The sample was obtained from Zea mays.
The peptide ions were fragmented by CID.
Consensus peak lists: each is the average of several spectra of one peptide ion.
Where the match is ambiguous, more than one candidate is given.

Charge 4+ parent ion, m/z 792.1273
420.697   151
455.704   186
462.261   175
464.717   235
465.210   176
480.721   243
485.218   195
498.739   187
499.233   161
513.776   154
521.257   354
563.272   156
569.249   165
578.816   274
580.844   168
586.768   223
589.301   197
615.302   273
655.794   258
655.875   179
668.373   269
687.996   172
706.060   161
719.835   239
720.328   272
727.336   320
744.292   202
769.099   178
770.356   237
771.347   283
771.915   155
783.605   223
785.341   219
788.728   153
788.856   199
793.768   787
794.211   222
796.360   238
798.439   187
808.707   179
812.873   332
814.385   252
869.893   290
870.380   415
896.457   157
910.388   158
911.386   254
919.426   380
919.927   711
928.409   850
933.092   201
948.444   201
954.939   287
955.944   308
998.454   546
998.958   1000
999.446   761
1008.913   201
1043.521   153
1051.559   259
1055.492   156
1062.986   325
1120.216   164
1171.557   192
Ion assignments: 615.30 = y5 | 719.84 = y12(2+) | 812.87 = y13(2+) | 869.89 = y14(2+) | 919.43 = y15(2+) | 954.94 = y16(2+) | 998.45 = y17(2+) | 1062.99 = y18(2+) | 727.34 = b7 | 814.39 = b8 | 928.41 = b9 | 464.72 = b9(2+) | 521.26 = b10(2+) | 771.35 = b15(2+) | 796.36 = b8-H2O | 910.39 = b9-H2O | 911.39 = b9-NH3 | 455.70 = b9-H2O(2+) | 655.79 = b13-H2O(2+) | 465.21 = b9(2+)+i | 720.33 = y12(2+)+i | 919.93 = y15(2+)+i | 998.96 = y17(2+)+i | 999.45 = y17(2+)+2i
Shortlist:
1. ALHFSGNSNLESAVNWLLEHESDPDIDR	0.90
Modifications: none; Molecular formula: C137H205N39O48; Explained intensity: 51%; Cleavages seen: 11 of 27; Order taken from the database: A1-N7, L17-D23, P24-R28